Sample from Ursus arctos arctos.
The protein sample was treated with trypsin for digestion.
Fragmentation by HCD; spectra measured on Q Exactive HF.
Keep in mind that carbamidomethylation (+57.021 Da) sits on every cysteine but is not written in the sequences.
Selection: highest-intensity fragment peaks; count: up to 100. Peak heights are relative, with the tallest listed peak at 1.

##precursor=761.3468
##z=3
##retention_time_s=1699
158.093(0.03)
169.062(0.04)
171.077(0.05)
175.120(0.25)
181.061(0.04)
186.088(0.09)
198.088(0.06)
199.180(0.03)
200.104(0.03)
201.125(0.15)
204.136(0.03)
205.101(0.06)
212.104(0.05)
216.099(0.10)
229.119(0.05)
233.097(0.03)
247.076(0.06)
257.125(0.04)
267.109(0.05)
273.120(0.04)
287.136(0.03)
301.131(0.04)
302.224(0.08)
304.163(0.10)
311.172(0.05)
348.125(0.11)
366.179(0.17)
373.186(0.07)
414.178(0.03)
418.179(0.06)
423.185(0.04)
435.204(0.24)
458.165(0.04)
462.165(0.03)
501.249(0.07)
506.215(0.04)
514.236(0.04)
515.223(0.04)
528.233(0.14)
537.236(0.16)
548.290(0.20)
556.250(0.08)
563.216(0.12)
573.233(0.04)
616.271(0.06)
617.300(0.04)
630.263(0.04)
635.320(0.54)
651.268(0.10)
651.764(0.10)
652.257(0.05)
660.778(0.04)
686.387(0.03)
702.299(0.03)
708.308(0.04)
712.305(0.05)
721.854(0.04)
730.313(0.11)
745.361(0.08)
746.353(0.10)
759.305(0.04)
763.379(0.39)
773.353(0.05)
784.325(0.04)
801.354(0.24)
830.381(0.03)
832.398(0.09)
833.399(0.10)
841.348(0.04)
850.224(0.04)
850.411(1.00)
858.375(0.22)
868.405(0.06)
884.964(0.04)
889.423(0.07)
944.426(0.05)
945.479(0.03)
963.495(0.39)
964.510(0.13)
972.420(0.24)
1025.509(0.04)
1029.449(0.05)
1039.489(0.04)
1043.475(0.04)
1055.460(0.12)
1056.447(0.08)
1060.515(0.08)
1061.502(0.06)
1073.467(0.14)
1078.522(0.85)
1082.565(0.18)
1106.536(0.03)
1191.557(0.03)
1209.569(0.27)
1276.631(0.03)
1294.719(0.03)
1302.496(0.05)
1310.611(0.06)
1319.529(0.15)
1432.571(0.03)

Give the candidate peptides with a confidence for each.
VEHYSNAGNTMDLSQSIMER
Confidence: 0.99
Lower-ranked matches: none in contention

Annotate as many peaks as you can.
y7 850.411
y9 1078.522
y5 635.320
y6 763.379
y8 963.495
y10 1209.569
y1 175.120
b9 972.420
y3 435.204
b7 801.354
b8 858.375
y4 548.290
b3 366.179
b10++ 537.236
a2 201.125
b12 1319.529
b10 1073.467
b10-H2O++ 528.233
b10-H2O 1055.460
b6 730.313
int. TMD 348.125
int. NT 216.099
y2 304.163
b12-NH3++ 651.764
b12-H2O++ 651.268
y6-NH3 746.353
int. NA 186.088
y7-H2O 832.398
b10-NH3 1056.447
y6-H2O 745.361
y9-H2O 1060.515
y6-H2O++ 373.186
int. TM-CO 205.101
int. NT-H2O 198.088
b5 616.271
int. MD 247.076
y3-NH3 418.179
y9-NH3 1061.502
y11 1310.611
b6-H2O 712.305
int. EH 267.109
b2 229.119
b12-NH3 1302.496
a9 944.426
b7-NH3 784.325
int. HY 301.131
int. SNA 273.120
b8-NH3 841.348
y10-H2O 1191.557
y8-H2O 945.479
int. TM 233.097
y2-NH3 287.136
int. NTMD 462.165
a8 830.381
y1-NH3 158.093

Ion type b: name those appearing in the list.
b2, b3, b5, b6, b7, b8, b9, b10 and b12.

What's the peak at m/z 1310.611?
Ion: y11. m/z: 1310.611. Corresponds to the last 11 residues (TMDLSQSIMER), charge 1+.

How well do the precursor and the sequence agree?
Calc. m/z 761.3441, error +3.6 ppm.

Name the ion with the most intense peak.
The ion observed at m/z 850.411 is y7. It represents the last 7 residues (SQSIMER), charge 1+.